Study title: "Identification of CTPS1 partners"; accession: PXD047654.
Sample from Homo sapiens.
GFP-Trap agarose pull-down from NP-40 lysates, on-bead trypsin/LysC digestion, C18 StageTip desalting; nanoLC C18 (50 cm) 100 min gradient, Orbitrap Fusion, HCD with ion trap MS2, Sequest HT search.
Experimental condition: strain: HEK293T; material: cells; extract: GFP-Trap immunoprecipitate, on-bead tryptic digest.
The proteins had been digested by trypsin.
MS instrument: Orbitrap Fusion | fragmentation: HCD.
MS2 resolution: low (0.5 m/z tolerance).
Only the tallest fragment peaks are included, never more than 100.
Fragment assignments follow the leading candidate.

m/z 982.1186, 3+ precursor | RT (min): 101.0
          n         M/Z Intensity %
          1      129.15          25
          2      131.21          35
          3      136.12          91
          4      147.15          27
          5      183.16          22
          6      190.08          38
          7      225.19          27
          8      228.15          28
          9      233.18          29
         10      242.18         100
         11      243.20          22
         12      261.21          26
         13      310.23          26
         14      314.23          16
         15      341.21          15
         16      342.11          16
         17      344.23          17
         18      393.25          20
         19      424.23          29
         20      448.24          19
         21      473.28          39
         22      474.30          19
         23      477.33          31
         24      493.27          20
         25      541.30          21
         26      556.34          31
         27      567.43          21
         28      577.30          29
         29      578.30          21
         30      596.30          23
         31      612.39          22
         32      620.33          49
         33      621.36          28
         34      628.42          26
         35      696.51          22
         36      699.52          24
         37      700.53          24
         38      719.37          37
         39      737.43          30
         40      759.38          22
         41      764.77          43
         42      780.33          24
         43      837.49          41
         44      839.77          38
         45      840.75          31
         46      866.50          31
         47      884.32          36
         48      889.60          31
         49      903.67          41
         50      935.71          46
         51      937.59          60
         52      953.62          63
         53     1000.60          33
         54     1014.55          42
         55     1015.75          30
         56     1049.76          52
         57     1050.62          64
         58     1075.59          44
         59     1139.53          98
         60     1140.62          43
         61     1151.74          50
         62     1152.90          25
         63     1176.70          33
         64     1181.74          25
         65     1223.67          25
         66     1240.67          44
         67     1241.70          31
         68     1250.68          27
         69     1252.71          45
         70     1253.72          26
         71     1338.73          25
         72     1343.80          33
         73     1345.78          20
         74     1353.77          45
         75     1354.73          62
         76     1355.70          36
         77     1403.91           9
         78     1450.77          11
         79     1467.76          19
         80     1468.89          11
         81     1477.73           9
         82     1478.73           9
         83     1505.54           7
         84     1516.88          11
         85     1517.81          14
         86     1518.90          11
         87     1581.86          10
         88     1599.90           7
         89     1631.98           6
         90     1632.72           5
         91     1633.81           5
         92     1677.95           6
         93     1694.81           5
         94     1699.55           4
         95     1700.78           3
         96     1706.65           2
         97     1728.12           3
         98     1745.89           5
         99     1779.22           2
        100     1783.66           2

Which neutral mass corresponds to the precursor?
2943.334 Da, i.e. (m/z − 1.00728) × 3.

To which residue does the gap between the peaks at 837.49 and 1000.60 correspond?
Observed difference: 163.11. Matching residue: tyrosine (Y). Residue mass: 163.06.

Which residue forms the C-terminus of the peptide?
Lysine [K].

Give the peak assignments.
- y1+, 147.15
- y2+, 310.23
- y3+, 473.28
- y4+, 620.33
- y5+, 719.37
- y6+, 866.50
- y7+, 953.62
- y7++, 477.33
- y9+, 1139.53
- y10+, 1240.67
- y11+, 1354.73
- y12+, 1467.76
- y13+, 1581.86
- y14+, 1694.81
- b2+, 242.18
- b5+, 577.30
- b7+, 837.49
- b8+, 1000.60
- b10+, 1250.68
- b12+, 1477.73
- b15++, 903.67
- y1-H2O+, 129.15
- y10-NH3+, 1223.67
- y14-NH3+, 1677.95
- b2-NH3+, 225.19
- immonium Y, 136.12
- y9+ isotope, 1140.62
- y10+ isotope, 1241.70
- y11+ isotope, 1355.70
- y12+ isotope, 1468.89
- b12+ isotope, 1478.73

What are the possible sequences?
LQYGDPYYSYLNLNTGESFVM[+15.9949]YYK
Estimated probability: 99%

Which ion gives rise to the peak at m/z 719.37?
m/z 719.37 = y5+; the last 5 residues (VMYYK), charge 1+.

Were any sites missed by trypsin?
Zero missed sites.

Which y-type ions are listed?
y1, y2, y3, y4, y5, y6, y7, y9, y10, y11, y12, y13 and y14.

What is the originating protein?
DNA-directed RNA polymerase I subunit RPA2 (POLR1B, Q9H9Y6), residues 819 to 842.